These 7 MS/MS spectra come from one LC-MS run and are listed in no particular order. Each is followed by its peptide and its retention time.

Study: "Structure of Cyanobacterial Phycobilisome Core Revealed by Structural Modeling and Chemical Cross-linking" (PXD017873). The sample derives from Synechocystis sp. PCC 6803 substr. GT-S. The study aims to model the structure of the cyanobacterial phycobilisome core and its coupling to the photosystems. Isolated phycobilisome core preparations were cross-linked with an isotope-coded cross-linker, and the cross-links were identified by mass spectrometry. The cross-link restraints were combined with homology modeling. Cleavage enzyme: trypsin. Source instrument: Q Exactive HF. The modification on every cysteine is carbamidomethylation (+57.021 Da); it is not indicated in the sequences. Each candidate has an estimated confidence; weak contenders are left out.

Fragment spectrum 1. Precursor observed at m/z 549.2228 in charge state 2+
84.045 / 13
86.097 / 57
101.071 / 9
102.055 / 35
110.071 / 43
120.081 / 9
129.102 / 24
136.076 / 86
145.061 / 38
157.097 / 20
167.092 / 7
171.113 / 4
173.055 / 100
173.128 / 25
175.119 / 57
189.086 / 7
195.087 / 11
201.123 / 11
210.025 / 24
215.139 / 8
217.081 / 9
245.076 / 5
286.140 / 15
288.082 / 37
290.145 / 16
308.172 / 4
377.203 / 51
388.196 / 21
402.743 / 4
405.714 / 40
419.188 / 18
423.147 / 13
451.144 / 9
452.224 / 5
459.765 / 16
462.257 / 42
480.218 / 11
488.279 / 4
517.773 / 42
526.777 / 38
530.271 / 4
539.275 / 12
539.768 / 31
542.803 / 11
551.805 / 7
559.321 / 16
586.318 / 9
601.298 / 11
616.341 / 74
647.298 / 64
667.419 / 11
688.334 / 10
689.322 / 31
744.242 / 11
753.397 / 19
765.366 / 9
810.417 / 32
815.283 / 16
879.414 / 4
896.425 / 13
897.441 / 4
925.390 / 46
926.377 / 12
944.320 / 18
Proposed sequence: (carb)-EDYVEEDR (prob. 0.90)
Assignments:
m/z 84.045: E-H2O immonium
m/z 102.055: E immonium
m/z 136.076: Y immonium
m/z 145.061: a1
m/z 173.055: b1
m/z 175.119: y1
m/z 288.082: b2
m/z 290.145: y2
m/z 419.188: y3
m/z 423.147: a3
m/z 451.144: b3
m/z 647.298: y5
m/z 925.390: y7
Eluted at 31.8 min

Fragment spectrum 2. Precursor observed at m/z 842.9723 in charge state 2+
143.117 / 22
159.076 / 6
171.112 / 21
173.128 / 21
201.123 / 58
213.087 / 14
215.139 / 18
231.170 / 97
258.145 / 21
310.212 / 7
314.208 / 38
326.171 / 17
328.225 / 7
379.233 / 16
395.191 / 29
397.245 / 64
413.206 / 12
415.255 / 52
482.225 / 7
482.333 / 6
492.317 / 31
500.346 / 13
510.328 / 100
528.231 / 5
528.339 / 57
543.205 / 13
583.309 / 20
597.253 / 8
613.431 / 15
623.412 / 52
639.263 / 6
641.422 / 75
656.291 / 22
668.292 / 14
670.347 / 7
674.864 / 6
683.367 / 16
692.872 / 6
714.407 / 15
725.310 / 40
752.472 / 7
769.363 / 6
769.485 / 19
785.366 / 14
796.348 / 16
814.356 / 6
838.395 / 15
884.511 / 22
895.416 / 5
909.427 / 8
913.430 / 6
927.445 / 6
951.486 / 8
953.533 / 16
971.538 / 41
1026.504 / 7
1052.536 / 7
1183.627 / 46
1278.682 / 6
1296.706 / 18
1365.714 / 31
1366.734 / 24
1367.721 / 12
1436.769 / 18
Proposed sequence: SLLTLLQDSPDLSAVL (prob. 0.99)
Assignments:
m/z 143.117: internal AV-CO
m/z 159.076: internal SA
m/z 171.112: internal AV
m/z 173.128: a2
m/z 201.123: b2
m/z 213.087: internal PD
m/z 215.139: internal LT
m/z 231.170: y2
m/z 258.145: internal SAV
m/z 310.212: internal LLT-H2O
m/z 314.208: b3
m/z 326.171: internal PDL
m/z 328.225: internal LLT
m/z 397.245: b4-H2O
m/z 413.206: internal SPDL
m/z 415.255: b4
m/z 500.346: a5
m/z 510.328: b5-H2O
m/z 528.339: b5
m/z 583.309: internal PDLSAV
m/z 613.431: a6
m/z 623.412: b6-H2O
m/z 641.422: b6
m/z 714.407: y7
m/z 769.485: b7
m/z 884.511: b8
m/z 953.533: b9-H2O
m/z 971.538: b9
m/z 1026.504: y10-H2O
m/z 1183.627: b11
m/z 1278.682: b12-H2O
m/z 1296.706: b12
m/z 1365.714: b13-H2O
m/z 1436.769: b14-H2O
Eluted at 95.3 min

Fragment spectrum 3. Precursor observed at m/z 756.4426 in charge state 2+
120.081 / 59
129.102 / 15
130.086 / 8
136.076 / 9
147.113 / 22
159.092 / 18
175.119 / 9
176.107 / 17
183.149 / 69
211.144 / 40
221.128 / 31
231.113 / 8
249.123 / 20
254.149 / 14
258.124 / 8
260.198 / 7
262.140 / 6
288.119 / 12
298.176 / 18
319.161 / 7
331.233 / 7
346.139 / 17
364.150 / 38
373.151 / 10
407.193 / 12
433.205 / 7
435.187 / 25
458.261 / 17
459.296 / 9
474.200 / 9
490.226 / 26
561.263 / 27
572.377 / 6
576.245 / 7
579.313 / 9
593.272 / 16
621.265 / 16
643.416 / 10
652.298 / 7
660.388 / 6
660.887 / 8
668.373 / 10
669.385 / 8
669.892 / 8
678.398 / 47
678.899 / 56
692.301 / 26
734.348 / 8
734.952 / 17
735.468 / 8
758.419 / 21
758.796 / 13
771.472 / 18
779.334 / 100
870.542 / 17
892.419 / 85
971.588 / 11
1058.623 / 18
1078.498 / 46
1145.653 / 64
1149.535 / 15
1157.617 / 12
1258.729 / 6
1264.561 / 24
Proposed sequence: GVPISSTVQAIQAIK (prob. 0.99)
Assignments:
m/z 129.102: a2
m/z 130.086: y1-NH3
m/z 147.113: y1
m/z 254.149: b3
m/z 260.198: y2
m/z 298.176: internal PIS
m/z 331.233: y3
m/z 459.296: y4
m/z 572.377: y5
m/z 643.416: y6
m/z 669.892: y13-NH3++
m/z 678.398: y13++
m/z 678.899: y13++ iso1
m/z 771.472: y7
m/z 870.542: y8
m/z 971.588: y9
m/z 1058.623: y10
m/z 1145.653: y11
m/z 1258.729: y12
Eluted at 59.3 min

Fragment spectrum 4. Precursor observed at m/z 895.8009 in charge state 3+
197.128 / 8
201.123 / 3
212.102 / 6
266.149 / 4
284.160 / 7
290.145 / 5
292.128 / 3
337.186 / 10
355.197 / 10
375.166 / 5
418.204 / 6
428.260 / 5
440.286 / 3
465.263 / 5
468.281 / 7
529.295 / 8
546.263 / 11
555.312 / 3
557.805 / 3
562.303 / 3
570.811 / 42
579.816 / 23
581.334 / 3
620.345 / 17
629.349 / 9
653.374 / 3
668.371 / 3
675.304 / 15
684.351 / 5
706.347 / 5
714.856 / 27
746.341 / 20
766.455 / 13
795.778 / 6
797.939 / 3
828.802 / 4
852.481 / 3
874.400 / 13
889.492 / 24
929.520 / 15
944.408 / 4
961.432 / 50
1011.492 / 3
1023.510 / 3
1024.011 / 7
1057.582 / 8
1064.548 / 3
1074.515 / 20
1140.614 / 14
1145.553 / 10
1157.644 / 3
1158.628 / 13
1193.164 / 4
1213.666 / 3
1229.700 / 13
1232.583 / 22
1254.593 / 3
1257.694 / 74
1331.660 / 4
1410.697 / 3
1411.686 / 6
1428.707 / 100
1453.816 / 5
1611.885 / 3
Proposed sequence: SLARPQLYQTVPVSAISQAEQQDR (prob. 0.99)
Assignments:
m/z 197.128: internal VP
m/z 201.123: b2
m/z 266.149: internal PVS-H2O
m/z 284.160: internal PVS
m/z 290.145: y2
m/z 292.128: internal YQ
m/z 355.197: internal PVSA
m/z 418.204: y3
m/z 428.260: b4
m/z 465.263: b8++
m/z 468.281: internal PVSAI
m/z 529.295: b9++
m/z 546.263: y4
m/z 555.312: internal PVSAIS
m/z 570.811: b10-H2O++
m/z 579.816: b10++
m/z 620.345: b11-H2O++
m/z 629.349: b11++
m/z 653.374: b6
m/z 675.304: y5
m/z 706.347: y13-NH3++
m/z 714.856: y13++
m/z 746.341: y6
m/z 766.455: b7
m/z 797.939: b15-NH3++
m/z 874.400: y7
m/z 929.520: b8
m/z 944.408: y8-NH3
m/z 961.432: y8
m/z 1057.582: b9
m/z 1074.515: y9
m/z 1140.614: b10-H2O
m/z 1145.553: y10
m/z 1158.628: b10
m/z 1229.700: a11
m/z 1232.583: y11
m/z 1257.694: b11
m/z 1331.660: y12
m/z 1410.697: y13-H2O
m/z 1411.686: y13-NH3
m/z 1428.707: y13
m/z 1453.816: b13
m/z 1611.885: b15
Eluted at 55.4 min

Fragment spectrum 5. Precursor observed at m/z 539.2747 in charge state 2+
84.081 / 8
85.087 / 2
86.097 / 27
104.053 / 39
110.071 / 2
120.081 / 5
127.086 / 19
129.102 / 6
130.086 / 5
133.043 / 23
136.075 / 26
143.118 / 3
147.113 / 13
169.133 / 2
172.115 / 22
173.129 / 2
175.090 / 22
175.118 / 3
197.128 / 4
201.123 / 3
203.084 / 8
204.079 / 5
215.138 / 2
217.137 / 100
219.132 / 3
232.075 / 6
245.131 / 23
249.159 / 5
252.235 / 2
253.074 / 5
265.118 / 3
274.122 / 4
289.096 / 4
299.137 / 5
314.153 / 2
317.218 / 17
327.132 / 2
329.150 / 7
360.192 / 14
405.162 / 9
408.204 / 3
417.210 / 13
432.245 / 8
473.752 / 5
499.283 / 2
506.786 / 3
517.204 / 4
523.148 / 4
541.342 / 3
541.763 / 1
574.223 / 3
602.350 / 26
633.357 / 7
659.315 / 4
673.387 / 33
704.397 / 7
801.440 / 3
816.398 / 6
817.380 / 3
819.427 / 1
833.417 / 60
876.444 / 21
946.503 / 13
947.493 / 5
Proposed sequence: MLCAGIDGIK (prob. 0.99)
Assignments:
m/z 84.081: K-NH3 immonium
m/z 86.097: L/I immonium
m/z 104.053: M immonium
m/z 129.102: y1-H2O
m/z 130.086: y1-NH3
m/z 133.043: C(cam) immonium
m/z 147.113: y1
m/z 204.079: internal CA-CO
m/z 217.137: a2
m/z 232.075: internal CA
m/z 245.131: b2
m/z 274.122: internal LC
m/z 289.096: internal CAG
m/z 317.218: y3
m/z 405.162: b3
m/z 408.204: y8-H2O++
m/z 417.210: y8++
m/z 432.245: y4
m/z 473.752: y9++
m/z 602.350: y6
m/z 673.387: y7
m/z 816.398: y8-NH3
m/z 833.417: y8
m/z 946.503: y9
Eluted at 44.6 min

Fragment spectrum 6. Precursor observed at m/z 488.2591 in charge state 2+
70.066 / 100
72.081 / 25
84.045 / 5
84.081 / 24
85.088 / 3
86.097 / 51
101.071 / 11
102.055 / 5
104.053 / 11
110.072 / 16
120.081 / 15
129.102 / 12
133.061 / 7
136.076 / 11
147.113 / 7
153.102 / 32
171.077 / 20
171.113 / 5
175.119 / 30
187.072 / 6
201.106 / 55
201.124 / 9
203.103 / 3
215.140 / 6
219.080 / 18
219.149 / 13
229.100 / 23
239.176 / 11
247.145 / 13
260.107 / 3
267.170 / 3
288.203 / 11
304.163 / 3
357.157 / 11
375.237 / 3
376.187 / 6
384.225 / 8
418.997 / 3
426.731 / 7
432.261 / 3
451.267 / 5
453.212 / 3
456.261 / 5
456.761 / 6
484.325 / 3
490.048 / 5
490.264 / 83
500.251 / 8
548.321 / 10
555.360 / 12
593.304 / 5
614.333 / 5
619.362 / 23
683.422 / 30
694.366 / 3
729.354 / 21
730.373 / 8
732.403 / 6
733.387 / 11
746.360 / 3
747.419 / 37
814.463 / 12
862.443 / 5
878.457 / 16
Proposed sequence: PMQALM(ox)LR (prob. 0.99)
Assignments:
m/z 70.066: P immonium
m/z 84.045: Q-NH3 immonium
m/z 86.097: L/I immonium
m/z 101.071: Q immonium
m/z 104.053: M immonium
m/z 175.119: y1
m/z 201.106: a2
m/z 229.100: b2
m/z 260.107: internal MQ
m/z 288.203: y2
m/z 357.157: b3
m/z 456.261: parent-CH4SO++
m/z 456.761: parent-CH4SO++ iso1
m/z 484.325: y4-CH4SO
m/z 548.321: y4
m/z 555.360: y5-CH4SO
m/z 619.362: y5
m/z 683.422: y6-CH4SO
m/z 747.419: y6
m/z 814.463: y7-CH4SO
m/z 878.457: y7
Eluted at 42.2 min

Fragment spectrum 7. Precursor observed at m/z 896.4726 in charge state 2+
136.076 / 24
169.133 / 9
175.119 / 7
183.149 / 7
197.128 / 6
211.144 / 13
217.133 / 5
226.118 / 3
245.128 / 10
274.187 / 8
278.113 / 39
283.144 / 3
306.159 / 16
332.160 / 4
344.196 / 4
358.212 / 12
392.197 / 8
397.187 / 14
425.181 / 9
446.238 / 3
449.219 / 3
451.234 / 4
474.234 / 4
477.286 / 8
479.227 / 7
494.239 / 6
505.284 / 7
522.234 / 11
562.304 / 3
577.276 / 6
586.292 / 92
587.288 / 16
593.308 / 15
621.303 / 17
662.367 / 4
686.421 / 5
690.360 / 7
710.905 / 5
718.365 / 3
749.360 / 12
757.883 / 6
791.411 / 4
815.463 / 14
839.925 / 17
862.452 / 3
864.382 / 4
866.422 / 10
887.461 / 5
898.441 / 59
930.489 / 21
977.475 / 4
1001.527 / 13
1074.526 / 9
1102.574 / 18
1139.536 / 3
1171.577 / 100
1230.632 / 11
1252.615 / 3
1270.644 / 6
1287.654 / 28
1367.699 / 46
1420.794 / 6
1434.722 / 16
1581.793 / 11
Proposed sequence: LPFFGGATAN(deam)EVLAEVR (prob. 0.90)
Assignments:
m/z 175.119: y1
m/z 183.149: a2
m/z 211.144: b2
m/z 274.187: y2
m/z 358.212: b3
m/z 392.197: internal PFF
m/z 449.219: internal PFFG
m/z 477.286: a4
m/z 505.284: b4
m/z 562.304: b5
m/z 577.276: internal PFFGGA
m/z 662.367: a7
m/z 686.421: y6
m/z 690.360: b7
m/z 791.411: b8
m/z 815.463: y7
m/z 839.925: y16++
m/z 862.452: b9
m/z 887.461: parent-H2O++
m/z 930.489: y8
m/z 977.475: b10
m/z 1001.527: y9
m/z 1102.574: y10
m/z 1230.632: y12
m/z 1287.654: y13
m/z 1434.722: y14
m/z 1581.793: y15
Eluted at 71.0 min